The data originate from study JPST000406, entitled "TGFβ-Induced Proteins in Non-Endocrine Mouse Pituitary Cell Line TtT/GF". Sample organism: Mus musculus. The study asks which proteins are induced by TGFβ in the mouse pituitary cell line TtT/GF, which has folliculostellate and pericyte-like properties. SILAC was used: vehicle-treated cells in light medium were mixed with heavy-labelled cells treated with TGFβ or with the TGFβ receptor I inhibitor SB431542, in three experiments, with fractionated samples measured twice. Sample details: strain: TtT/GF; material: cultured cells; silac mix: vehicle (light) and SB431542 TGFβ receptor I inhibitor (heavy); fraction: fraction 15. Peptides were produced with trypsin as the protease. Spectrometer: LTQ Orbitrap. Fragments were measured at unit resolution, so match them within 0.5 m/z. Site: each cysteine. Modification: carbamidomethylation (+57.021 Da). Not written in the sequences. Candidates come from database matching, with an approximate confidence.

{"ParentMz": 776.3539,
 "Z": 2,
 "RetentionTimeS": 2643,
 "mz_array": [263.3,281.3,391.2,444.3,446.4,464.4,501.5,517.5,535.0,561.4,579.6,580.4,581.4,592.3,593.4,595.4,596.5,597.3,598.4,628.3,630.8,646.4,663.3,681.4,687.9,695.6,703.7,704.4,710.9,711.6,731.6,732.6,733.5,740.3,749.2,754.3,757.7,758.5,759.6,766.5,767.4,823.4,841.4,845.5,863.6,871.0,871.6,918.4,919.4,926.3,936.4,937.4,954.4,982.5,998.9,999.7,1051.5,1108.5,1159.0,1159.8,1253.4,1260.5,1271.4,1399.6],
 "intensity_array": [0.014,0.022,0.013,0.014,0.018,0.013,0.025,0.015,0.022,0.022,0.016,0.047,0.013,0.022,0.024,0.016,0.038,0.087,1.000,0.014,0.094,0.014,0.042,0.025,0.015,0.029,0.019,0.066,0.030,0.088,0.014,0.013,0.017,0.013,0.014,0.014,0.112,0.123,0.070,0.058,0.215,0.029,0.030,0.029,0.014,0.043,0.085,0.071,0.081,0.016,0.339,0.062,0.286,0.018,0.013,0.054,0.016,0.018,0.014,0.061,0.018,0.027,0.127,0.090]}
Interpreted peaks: 281.3 (y2), 501.5 (y4), 598.4 (y5), 711.6 (y6), 871.6 (y7), 999.7 (y8), 1159.8 (y9), 1260.5 (y10), 630.8 (y10^2), 704.4 (y11^2), 681.4 (b6), 841.4 (b7), 954.4 (b8), 1271.4 (b11), 1399.6 (b12), 695.6 (y11-18^2), 663.3 (b6-18), 823.4 (b7-18), 936.4 (b8-18), 767.4 (p-18^2)
Peptide: GSFTCQCLPGYQK[Label:13C(6)]
Conf.: 99%
Modified residues: a heavy SILAC label on K13
Theoretical neutral mass: 1550.6953 Da
Source protein: EGF-containing fibulin-like extracellular matrix protein 1 (Efemp1, Q8BPB5)
Residues: 195-207
Species: Mus musculus
Stretches of unproven order: G1-S2, G10-Y11